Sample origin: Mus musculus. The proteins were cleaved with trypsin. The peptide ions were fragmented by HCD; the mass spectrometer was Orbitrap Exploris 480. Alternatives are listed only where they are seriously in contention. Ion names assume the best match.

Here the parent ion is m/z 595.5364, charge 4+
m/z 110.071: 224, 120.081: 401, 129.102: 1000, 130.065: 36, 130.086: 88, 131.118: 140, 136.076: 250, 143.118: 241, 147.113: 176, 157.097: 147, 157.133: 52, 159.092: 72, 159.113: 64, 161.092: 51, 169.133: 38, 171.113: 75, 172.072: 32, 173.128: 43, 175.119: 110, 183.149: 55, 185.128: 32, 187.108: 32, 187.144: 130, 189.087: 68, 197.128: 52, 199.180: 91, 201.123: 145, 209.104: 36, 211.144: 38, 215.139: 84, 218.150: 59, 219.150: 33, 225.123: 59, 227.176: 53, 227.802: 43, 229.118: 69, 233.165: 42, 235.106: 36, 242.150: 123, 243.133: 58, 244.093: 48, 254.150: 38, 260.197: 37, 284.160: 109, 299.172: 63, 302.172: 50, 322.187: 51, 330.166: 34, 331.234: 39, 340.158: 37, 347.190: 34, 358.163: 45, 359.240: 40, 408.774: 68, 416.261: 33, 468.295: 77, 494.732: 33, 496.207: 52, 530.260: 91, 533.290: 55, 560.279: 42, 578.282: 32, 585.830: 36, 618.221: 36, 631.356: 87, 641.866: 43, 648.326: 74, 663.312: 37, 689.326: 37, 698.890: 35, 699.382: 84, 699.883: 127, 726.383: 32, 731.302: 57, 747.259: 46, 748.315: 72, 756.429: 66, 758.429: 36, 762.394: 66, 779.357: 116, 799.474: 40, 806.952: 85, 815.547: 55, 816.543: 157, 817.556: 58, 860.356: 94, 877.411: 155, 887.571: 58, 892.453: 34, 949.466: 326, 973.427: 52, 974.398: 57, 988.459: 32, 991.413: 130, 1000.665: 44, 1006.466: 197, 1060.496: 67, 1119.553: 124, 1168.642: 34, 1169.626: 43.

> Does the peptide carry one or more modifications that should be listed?
No, none to report.

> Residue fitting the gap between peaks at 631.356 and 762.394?
The distance between the peaks is 131.038, which fits the residue mass of methionine (M), 131.040.

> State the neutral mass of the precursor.
Applying (m/z − 1.00728) × 4 yields 2378.116 Da.

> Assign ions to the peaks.
147.113,y(1)
260.197,y(2)
331.234,y(3)
468.295,y(4)
631.356,y(5)
762.394,y(6)
1006.466,y(8)
1119.553,y(9)
560.279,y(9)^2
157.097,b(2)
130.086,y(1)-NH3
988.459,y(8)-H2O
494.732,y(8)-H2O^2
129.102,a(2)
322.187,internal HAI
358.163,internal LED
110.071,Imm-H
120.081,Imm-F
136.076,Imm-Y

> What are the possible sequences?
1. GVNGGKDFEQDILEDMYHAIK: 99%

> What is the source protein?
Golgi-specific brefeldin A-resistance guanine nucleotide exchange factor 1 (Gbf1, Q6DFZ1), residues 860 to 880.

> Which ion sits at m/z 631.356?
m/z 631.356 is y(5): the last 5 residues (YHAIK), charge 1+.

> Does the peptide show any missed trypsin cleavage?
The enzyme failed to cut after K6, giving a count of 1.